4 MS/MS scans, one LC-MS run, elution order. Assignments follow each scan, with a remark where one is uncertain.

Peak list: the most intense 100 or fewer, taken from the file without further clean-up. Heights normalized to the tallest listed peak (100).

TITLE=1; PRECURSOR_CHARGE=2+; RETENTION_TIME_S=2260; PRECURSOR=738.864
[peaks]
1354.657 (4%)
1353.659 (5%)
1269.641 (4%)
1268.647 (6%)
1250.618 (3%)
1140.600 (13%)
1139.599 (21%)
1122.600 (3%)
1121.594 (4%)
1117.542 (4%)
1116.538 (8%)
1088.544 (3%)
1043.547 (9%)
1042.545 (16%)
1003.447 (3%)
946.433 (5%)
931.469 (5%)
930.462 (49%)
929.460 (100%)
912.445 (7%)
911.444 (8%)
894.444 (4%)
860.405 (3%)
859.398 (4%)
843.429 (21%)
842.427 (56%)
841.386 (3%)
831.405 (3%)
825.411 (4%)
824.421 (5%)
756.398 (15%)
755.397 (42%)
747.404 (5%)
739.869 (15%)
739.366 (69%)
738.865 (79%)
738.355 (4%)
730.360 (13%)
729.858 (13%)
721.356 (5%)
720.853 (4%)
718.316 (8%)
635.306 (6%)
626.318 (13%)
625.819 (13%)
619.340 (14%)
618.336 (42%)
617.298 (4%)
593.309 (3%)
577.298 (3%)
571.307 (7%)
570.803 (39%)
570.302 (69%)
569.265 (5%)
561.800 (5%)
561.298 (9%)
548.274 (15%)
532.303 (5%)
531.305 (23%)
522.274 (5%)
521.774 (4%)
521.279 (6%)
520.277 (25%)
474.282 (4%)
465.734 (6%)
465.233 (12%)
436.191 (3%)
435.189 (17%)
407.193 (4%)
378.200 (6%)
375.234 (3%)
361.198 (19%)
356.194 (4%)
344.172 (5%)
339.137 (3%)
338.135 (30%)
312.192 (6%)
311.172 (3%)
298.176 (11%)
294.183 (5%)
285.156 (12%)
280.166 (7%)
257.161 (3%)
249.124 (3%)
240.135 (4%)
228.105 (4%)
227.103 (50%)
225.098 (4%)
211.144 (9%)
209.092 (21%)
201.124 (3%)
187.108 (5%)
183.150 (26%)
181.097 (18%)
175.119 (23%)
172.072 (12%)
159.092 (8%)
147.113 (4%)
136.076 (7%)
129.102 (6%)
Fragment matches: no ion series assigned
Possible identities: no reliable match

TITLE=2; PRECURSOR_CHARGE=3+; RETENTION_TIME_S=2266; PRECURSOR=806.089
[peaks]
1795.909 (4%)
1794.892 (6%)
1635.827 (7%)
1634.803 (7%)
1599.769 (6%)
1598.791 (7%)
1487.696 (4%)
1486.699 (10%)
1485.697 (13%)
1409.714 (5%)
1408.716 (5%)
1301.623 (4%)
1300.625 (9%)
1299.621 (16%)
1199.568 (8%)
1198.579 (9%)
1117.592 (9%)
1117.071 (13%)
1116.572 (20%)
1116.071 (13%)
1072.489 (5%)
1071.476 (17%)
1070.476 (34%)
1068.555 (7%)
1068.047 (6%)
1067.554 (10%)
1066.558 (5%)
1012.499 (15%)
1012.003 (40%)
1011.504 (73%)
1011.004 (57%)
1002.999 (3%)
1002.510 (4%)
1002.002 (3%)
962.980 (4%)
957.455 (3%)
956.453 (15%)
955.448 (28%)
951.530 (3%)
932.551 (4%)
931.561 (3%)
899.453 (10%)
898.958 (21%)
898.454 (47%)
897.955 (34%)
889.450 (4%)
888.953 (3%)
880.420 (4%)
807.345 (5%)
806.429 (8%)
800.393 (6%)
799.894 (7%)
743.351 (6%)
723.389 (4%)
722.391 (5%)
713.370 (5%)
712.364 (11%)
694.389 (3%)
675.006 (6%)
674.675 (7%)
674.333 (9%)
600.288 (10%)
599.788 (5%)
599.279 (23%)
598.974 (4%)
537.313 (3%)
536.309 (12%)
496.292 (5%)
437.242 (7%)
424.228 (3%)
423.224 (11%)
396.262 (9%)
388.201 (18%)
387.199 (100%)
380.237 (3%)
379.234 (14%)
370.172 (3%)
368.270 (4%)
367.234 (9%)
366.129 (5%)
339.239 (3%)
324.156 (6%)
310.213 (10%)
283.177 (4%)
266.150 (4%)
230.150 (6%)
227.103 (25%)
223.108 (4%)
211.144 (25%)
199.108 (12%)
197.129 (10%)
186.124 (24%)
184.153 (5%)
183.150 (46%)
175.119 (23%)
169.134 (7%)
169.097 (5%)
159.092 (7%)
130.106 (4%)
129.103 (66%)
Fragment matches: 175.119 -> y1, 387.199 -> y3, 599.279 -> y5, 712.364 -> y6, 955.448 -> y9, 1070.476 -> y10, 1198.579 -> y11, 1299.621 -> y12, 1485.697 -> y13, 743.351 -> y13^2, 1598.791 -> y14, 799.894 -> y14^2, 1794.892 -> y16, 897.955 -> y16^2, 1011.004 -> y18^2, 1067.554 -> y19^2, 1116.071 -> y20^2, 186.124 -> b2, 283.177 -> b3, 396.262 -> b4, 931.561 -> b9, 370.172 -> y3-NH3, 880.420 -> y8-H2O, 888.953 -> y16-H2O^2, 889.450 -> y16-NH3^2, 1002.002 -> y18-H2O^2, 169.097 -> b2-NH3, 266.150 -> b3-NH3, 379.234 -> b4-NH3, 169.134 -> internal PV-CO, 183.150 -> internal PL-CO, 197.129 -> internal PV, 199.108 -> internal PE-CO, 211.144 -> internal PL, 227.103 -> internal PE, 230.150 -> internal TK, 310.213 -> internal PVL, 324.156 -> internal PEP, 339.239 -> internal KPL, 423.224 -> internal PEPV, 437.242 -> internal PLPE, 496.292 -> internal PVLW, 536.309 -> internal PEPVL, 722.391 -> internal PEPVLW, 159.092 -> imm. W, 184.153 -> internal PL-CO+i, 380.237 -> b4-NH3+i, 388.201 -> y3+i, 424.228 -> internal PEPV+i, 537.313 -> internal PEPVL+i, 600.288 -> y5+i, 713.370 -> y6+i, 800.393 -> y14^2+i, 898.454 -> y16^2+i, 898.958 -> y16^2+2i, 899.453 -> y16^2+3i, 956.453 -> y9+i, 957.455 -> y9+2i, 1002.510 -> y18-H2O^2+i, 1011.504 -> y18^2+i, 1012.003 -> y18^2+2i, 1012.499 -> y18^2+3i, 1068.047 -> y19^2+i, 1068.555 -> y19^2+2i, 1071.476 -> y10+i, 1116.572 -> y20^2+i, 1117.071 -> y20^2+2i, 1300.625 -> y12+i, 1301.623 -> y12+2i, 1486.699 -> y13+i, 1487.696 -> y13+2i, 1795.909 -> y16+i
Possible identities:
1. GKPLPEPVLWTKDGGELPDPDR (0.99)
Chemical formula: C109H170N28O34 | Explained intensity: 83% | Bond coverage: 14 of 21 | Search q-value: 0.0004

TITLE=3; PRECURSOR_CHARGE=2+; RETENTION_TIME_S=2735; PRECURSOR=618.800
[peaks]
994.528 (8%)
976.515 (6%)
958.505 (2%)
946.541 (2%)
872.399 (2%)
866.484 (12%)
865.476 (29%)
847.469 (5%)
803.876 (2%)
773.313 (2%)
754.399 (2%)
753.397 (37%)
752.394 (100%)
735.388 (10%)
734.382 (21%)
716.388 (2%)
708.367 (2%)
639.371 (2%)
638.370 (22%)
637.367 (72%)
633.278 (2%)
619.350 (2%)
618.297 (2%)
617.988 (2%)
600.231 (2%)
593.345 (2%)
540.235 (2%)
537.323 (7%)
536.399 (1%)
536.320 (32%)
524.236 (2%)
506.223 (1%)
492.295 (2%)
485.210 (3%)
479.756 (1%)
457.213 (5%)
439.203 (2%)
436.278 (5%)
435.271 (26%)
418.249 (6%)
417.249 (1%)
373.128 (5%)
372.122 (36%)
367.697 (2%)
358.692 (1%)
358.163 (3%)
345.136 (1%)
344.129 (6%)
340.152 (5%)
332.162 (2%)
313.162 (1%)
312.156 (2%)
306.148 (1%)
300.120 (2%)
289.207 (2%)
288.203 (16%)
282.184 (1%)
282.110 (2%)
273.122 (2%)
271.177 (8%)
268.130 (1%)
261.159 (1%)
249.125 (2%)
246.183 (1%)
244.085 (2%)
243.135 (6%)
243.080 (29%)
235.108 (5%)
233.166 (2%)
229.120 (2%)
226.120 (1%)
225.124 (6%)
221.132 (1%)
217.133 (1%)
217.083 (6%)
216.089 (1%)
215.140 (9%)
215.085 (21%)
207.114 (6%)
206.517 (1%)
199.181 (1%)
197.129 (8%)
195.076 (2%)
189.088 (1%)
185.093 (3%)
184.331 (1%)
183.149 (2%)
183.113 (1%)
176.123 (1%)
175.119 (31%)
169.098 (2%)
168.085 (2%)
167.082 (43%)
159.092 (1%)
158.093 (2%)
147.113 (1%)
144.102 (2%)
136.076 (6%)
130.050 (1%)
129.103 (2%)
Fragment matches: 175.119 -> y1, 288.203 -> y2, 435.271 -> y3, 536.320 -> y4, 637.367 -> y5, 752.394 -> y6, 865.476 -> y7, 994.528 -> y8, 243.080 -> b2, 372.122 -> b3, 485.210 -> b4, 600.231 -> b5, 158.093 -> y1-NH3, 271.177 -> y2-NH3, 418.249 -> y3-NH3, 734.382 -> y6-H2O, 367.697 -> y6-H2O^2, 847.469 -> y7-H2O, 976.515 -> y8-H2O, 215.085 -> a2, 344.129 -> a3, 457.213 -> a4, 189.088 -> internal DT-CO, 215.140 -> internal EL-CO, 217.083 -> internal DT, 225.124 -> internal EL-H2O, 229.120 -> internal LD, 233.166 -> internal FL-CO, 243.135 -> internal EL, 249.125 -> internal TF, 261.159 -> internal FL, 340.152 -> internal ELD-H2O, 358.163 -> internal ELD, 176.123 -> y1+i, 216.089 -> a2+i, 244.085 -> b2+i, 289.207 -> y2+i, 345.136 -> a3+i, 373.128 -> b3+i, 436.278 -> y3+i, 537.323 -> y4+i, 638.370 -> y5+i, 639.371 -> y5+2i, 735.388 -> y6-H2O+i, 753.397 -> y6+i, 754.399 -> y6+2i, 866.484 -> y7+i
Possible identities:
1. [-17.0265]-QMELDTTFLR (0.99)
Chemical formula: C54H85N13O18S | Explained intensity: 81% | Bond coverage: 8 of 9 | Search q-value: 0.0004

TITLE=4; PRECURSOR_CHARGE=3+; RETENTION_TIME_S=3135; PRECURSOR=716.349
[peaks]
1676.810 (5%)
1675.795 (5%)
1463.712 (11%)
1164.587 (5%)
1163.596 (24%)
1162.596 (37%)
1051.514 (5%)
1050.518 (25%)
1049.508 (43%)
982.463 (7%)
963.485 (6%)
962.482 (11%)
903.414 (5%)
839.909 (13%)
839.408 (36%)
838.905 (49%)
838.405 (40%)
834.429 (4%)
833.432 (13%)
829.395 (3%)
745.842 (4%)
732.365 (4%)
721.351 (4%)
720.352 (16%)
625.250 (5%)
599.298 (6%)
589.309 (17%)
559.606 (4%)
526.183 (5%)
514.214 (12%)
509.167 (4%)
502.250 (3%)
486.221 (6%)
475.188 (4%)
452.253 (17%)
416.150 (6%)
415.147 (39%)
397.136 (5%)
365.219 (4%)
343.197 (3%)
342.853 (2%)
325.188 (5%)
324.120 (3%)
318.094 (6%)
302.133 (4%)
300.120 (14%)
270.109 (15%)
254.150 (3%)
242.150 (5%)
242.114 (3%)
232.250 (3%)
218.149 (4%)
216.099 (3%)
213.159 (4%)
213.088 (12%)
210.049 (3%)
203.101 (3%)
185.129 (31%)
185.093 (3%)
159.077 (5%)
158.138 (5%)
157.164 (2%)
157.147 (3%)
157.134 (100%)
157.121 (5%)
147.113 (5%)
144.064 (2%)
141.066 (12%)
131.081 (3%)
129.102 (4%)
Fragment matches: 147.113 -> y1, 218.149 -> y2, 365.219 -> y3, 452.253 -> y4, 589.309 -> y5, 720.352 -> y6, 833.432 -> y7, 962.482 -> y8, 1049.508 -> y9, 1162.596 -> y10, 1463.712 -> y13, 732.365 -> y13^2, 1675.795 -> y15, 838.405 -> y15^2, 185.129 -> b2, 242.150 -> b3, 343.197 -> b4, 129.102 -> y1-H2O, 829.395 -> y15-H2O^2, 325.188 -> b4-H2O, 157.134 -> a2, 131.081 -> internal GT-CO, 141.066 -> internal GT-H2O, 159.077 -> internal GT, 185.093 -> internal PD-CO, 213.088 -> internal PD, 213.159 -> internal VL, 300.120 -> internal PDS, 302.133 -> internal SDV, 318.094 -> internal DSD, 415.147 -> internal PDSD, 514.214 -> internal PDSDV, 158.138 -> a2+i, 416.150 -> internal PDSD+i, 721.351 -> y6+i, 834.429 -> y7+i, 838.905 -> y15^2+i, 839.408 -> y15^2+2i, 839.909 -> y15^2+3i, 963.485 -> y8+i, 1050.518 -> y9+i, 1051.514 -> y9+2i, 1163.596 -> y10+i, 1676.810 -> y15+i
Possible identities:
1. AIGTEPDSDVLSEIMHSFAK (0.99)
Chemical formula: C93H147N23O33S | Explained intensity: 86% | Bond coverage: 15 of 19 | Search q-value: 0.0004

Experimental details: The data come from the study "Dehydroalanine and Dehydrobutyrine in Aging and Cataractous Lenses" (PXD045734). Sample source (organism): Homo sapiens. Sample conditions: material: lens fiber cells; extract: urea-insoluble fraction. Protein cleavage by trypsin. Peptides were fragmented with HCD and the spectra were recorded on Q Exactive.